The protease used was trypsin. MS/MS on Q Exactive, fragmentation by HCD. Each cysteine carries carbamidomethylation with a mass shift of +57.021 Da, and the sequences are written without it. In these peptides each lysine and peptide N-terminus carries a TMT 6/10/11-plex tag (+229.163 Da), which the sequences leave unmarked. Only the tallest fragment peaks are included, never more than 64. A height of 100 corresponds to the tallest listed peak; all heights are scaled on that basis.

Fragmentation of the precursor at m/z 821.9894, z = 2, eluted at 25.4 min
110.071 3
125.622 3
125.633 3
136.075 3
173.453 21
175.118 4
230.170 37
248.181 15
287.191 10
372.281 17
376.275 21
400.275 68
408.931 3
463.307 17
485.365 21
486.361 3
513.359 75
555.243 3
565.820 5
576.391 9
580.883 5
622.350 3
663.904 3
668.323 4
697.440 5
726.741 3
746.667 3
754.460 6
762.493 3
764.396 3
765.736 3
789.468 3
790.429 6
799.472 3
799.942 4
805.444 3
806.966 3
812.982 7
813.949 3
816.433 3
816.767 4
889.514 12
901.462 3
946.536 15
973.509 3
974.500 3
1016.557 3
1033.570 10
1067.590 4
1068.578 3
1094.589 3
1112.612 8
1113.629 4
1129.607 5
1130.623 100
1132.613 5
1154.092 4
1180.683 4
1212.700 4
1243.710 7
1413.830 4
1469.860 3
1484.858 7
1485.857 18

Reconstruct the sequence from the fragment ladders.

Precursor record: m/z 821.9894 | charge 2+ | neutral mass 1641.964 Da.

From a start of water plus a proton (19.018), the y ions read from the C-terminal end:
y1 376.275: +357.257 = K(+229.16)
y2 463.307: +87.032 = S
y3 576.391: +113.084 = L/I
y ion 889.514: +313.123 = unidentified residues
y ion 946.536: +57.022 = G
y ion 1033.570: +87.034 = S
y ion 1130.623: +97.053 = P
y ion 1243.710: +113.087 = L/I
Interval from the last y ion to the full peptide (MH+): 399.26 = perhaps A + V, or G + L/I, after taking off the terminal +229.16 (order unknown)

From the N-terminus, the b series, with one proton (1.007) as its origin:
b1 287.191: +286.184 = G with the terminal +229.16
b2 400.275: +113.084 = L/I
b3 513.359: +113.084 = L/I
b5 697.440: +184.081 = perhaps P + S (order unknown)
b6 754.460: +57.020 = G
b ion 1067.590: +313.130 = unidentified residues
b ion 1180.683: +113.093 = L/I
Taking water and the last b ion from MH+ leaves 444.28 = perhaps K(+229.16) + S (order unknown)

Reading, N- to C-terminus: GLLPSG{313.130}LSK (unresolved stretches are given as masses). L = Leu or Ile.

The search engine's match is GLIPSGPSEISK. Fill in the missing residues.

313.130: PSE, 313.127 by calculation
Whole peptide: calculated 1641.971 Da, measured 1641.964.

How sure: 0.99
Peak labels: [(230.170, "whole tag"), (287.191, "b1"), (372.281, "a2"), (376.275, "y1"), (400.275, "b2"), (463.307, "y2"), (485.365, "a3"), (513.359, "b3"), (555.243, "int(PSGPSE)"), (565.820, "y9++"), (576.391, "y3"), (697.440, "b5"), (754.460, "b6"), (812.982, "precursor-H2O++"), (889.514, "y6"), (946.536, "y7"), (1033.570, "y8"), (1067.590, "b9"), (1112.612, "y9-H2O"), (1130.623, "y9"), (1180.683, "b10"), (1243.710, "y10")]